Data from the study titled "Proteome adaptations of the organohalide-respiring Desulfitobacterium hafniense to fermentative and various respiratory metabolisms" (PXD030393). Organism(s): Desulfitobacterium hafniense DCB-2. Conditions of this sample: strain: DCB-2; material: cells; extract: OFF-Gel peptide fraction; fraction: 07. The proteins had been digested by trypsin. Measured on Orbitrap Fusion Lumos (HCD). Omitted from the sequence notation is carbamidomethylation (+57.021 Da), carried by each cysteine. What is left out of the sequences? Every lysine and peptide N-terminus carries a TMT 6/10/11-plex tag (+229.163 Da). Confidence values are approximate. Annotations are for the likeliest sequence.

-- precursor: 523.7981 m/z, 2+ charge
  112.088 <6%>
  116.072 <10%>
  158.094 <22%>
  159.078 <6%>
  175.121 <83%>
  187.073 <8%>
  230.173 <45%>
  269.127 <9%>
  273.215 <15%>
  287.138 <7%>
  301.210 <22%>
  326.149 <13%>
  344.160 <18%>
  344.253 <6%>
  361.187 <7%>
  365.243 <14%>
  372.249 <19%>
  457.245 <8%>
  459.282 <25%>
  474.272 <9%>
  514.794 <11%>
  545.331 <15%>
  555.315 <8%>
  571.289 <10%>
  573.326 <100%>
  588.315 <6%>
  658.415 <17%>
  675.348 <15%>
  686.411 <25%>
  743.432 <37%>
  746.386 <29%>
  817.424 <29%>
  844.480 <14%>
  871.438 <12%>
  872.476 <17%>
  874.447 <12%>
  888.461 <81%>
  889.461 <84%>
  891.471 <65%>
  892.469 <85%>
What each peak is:
175.121 y1
361.187 y3
474.272 y4
588.315 y5
675.348 y6
746.386 y7
301.210 b1
372.249 b2
459.282 b3
573.326 b4
686.411 b5
743.432 b6
872.476 b7
158.094 y1-NH3
287.138 y2-NH3
344.160 y3-NH3
457.245 y4-NH3
571.289 y5-NH3
555.315 b4-H2O
273.215 a1
344.253 a2
545.331 a4
658.415 a5
844.480 a7
514.794 prec-H2O^2
159.078 AS internal
187.073 GE internal
112.088 imm R-NH3
230.173 tag ion
Match: AASNLGER (near certain)
Modifications: only the fixed ones; Calculated monoisotopic mass: 1045.5719 Da; Intensity explained: 59%; Backbone bonds with an ion: 7 of 7; Protein match: inorganic diphosphatase (Dhaf_1515, B8FP42); Position in protein: 422-429; Taxon: Desulfitobacterium hafniense; Order not shown by the fragments: none